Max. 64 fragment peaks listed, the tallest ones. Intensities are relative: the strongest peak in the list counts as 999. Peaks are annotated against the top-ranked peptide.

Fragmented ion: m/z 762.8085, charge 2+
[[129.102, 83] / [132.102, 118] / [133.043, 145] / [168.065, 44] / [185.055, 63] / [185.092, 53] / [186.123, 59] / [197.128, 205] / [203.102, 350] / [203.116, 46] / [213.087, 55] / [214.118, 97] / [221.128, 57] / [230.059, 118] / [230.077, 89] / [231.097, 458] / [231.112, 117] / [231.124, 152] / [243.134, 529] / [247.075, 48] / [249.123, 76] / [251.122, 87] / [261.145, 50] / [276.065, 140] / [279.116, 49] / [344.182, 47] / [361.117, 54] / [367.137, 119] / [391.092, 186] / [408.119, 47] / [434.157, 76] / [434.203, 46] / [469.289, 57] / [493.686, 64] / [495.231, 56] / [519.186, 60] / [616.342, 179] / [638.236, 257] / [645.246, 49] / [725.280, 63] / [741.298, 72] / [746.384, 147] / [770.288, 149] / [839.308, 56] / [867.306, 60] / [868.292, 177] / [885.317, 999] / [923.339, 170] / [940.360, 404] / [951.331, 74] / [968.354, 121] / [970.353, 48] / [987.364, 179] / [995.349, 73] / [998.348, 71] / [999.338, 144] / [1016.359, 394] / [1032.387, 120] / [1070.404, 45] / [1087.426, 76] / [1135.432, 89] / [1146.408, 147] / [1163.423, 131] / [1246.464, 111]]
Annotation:
132.10 → y1 +L
261.15 → y2 +E
276.07 → b2 +C[+57.0215]D
391.09 → b3 +D
519.19 → b4 +K
770.29 → b6 +HN
885.32 → b7 +D
1016.36 → b8 +M
1163.42 → b9 +F
243.13 → y2-H2O
344.18 → y3-H2O
638.24 → b5-H2O
867.31 → b7-H2O
868.29 → b7-NH3
434.16 → b7-H2O^2+
998.35 → b8-H2O
999.34 → b8-NH3
1146.41 → b9-NH3
1246.46 → b10-H2O
133.04 → a1
1135.43 → a9
203.10 → int. TE-CO
213.09 → int. TE-H2O
221.13 → int. FT-CO
230.08 → int. ND
231.10 → int. TE
231.11 → int. FT-H2O
247.08 → int. DM
249.12 → int. FT
251.12 → int. MF-CO
279.12 → int. MF
361.12 → int. NDM
367.14 → int. HND
495.23 → int. DKHN
Call: C[+57.0215]DDKHNDMFTEL (confident)
Modified residues: carbamidomethylation on C1 | Chemical formula: C62H93N17O24S2 | Precursor mass error: +0.2 ppm | Intensity explained: 65% | Bond coverage: 9 of 11 | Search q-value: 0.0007 | Taxon: Caenorhabditis elegans | Neutral mass: 1523.602 Da | Order not shown by the fragments: C1-D2, H5-N6

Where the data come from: Taxonomy: Caenorhabditis elegans. The sample: strain: syp-4::ha(ie29); gfp::cosa-1(meIs8); genotype: HA-tagged SYP-4, GFP-tagged COSA-1; material: meiotic nuclei from germline; time: young adult (48 hours after L1); medium: peptone-enriched nematode growth medium with E. coli OP50; treatment: bait: anti-HA antibody (SYP-4::HA); extract: anti-HA immunoprecipitation, in-gel digestion. Digestion of the proteins employed chymotrypsin.